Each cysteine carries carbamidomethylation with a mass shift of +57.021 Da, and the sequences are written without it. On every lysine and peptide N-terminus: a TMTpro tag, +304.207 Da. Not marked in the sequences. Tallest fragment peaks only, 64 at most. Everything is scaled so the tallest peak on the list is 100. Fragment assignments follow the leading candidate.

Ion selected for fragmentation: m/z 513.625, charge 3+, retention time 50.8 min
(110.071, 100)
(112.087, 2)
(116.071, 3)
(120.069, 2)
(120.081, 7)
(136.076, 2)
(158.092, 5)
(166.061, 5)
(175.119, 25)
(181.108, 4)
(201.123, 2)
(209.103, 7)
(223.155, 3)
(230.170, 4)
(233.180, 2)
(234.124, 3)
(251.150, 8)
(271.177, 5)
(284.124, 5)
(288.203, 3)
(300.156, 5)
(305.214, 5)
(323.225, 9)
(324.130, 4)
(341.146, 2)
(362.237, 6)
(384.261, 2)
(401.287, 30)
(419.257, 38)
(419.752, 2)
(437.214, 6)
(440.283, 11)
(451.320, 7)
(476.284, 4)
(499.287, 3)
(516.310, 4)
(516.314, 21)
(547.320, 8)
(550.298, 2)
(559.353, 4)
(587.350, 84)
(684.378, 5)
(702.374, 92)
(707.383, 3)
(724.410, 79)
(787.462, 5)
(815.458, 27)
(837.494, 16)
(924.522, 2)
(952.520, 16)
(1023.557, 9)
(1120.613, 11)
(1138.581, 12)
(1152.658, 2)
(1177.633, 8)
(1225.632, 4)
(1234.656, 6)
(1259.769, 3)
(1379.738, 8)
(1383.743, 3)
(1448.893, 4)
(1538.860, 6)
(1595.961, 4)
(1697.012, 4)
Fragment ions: 175.119 = y1+, 288.203 = y2+, 401.287 = y3+, 516.314 = y4+, 724.410 = y6+, 837.494 = y7+, 1120.613 = y10+, 1177.633 = y11+, 362.237 = b1+, 419.257 = b2+, 516.310 = b3+, 587.350 = b4+, 702.374 = b5+, 815.458 = b6+, 952.520 = b7+, 1023.557 = b8+, 1138.581 = b9+, 158.092 = y1-NH3+, 271.177 = y2-NH3+, 384.261 = y3-NH3+, 499.287 = y4-NH3+, 707.383 = y6-NH3+, 559.353 = a4+, 787.462 = a6+, 924.522 = a7+, 1538.860 = p+, 181.108 = internal HA-CO, 209.103 = internal HA, 223.155 = internal LH-CO, 251.150 = internal LH, 284.124 = internal PAD, 300.156 = internal ADL, 324.130 = internal HAD, 341.146 = internal GPAD, 437.214 = internal ADLH, 110.071 = imm(H), 112.087 = imm(R-NH3), 305.214 = intact tag
Suggested sequence: GGPADLHADLLR
Estimated probability: 99%
Molecular formula: C61[13C]7H112N18[15N]2O20
Calculated monoisotopic mass: 1537.8537 Da
Intensity explained: 85%
Backbone bonds with an ion: 11 of 11
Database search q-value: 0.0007
Species: Rattus norvegicus
Order not shown by the fragments: none

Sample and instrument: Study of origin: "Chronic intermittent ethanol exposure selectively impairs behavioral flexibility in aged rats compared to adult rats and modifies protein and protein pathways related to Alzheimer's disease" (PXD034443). The sample derives from Rattus norvegicus. Sample conditions: material: hippocampus; time: young adult (8 weeks old at start); tmt mix: ethanol gavage and water gavage rats; fraction: 20. Proteolysis was carried out with trypsin. Run on Q Exactive HF.